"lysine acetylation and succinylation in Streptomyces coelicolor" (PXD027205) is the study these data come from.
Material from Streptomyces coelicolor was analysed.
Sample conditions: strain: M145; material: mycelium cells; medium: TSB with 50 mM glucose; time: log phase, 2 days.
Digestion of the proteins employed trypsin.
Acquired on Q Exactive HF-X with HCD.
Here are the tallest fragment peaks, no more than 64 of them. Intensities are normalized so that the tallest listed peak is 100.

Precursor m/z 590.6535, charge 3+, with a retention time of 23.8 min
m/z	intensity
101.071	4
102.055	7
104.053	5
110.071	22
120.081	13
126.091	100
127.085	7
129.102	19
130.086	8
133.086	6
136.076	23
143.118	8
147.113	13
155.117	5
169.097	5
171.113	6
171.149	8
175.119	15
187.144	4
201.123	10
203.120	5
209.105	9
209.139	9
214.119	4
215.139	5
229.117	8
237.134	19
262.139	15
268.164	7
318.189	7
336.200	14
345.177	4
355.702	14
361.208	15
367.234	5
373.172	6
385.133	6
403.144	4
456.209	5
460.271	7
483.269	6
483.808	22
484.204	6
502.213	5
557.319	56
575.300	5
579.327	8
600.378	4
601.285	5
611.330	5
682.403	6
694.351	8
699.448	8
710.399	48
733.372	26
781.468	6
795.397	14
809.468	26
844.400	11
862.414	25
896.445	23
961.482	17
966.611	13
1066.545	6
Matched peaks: 147.113 y1 +K, 262.139 y2 +D, 361.208 y3 +V, 460.271 y4 +V, 575.300 y5 +D, 733.372 y7 +GT, 862.414 y8 +E, 961.482 y9 +V, 237.134 b2 +HV, 336.200 b3 +V, 483.269 b4 +F, 710.399 b6 +GK(ac), 355.702 b6++, 809.468 b7 +V, 129.102 y1-H2O, 130.086 y1-NH3, 844.400 y8-H2O, 318.189 b3-H2O, 209.139 a2, 682.403 a6, 781.468 a7, 373.172 int. GTDV, 403.144 int. EGTD, 102.055 immonium E, 110.071 immonium H, 120.081 immonium F, 126.091 immonium K(ac)-NH3, 143.118 immonium K(ac)
Best match: HVVFGK(ac)VVEGTDVVDK
Confidence in the match: 0.99
Other possibilities: none found
Modifications: acetylation on K6; Molecular formula: C80H128N20O25; Precursor mass error: +1.5 ppm; Backbone bonds with an ion: 12 of 15; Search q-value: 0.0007; Source protein: Peptidyl-prolyl cis-trans isomerase (cypH, Q93J09); Location: 126-141; Species: Streptomyces coelicolor; Measured neutral mass: 1768.939 Da; Residues the ladder does not order: H1-V2, G5-K6, G10-T11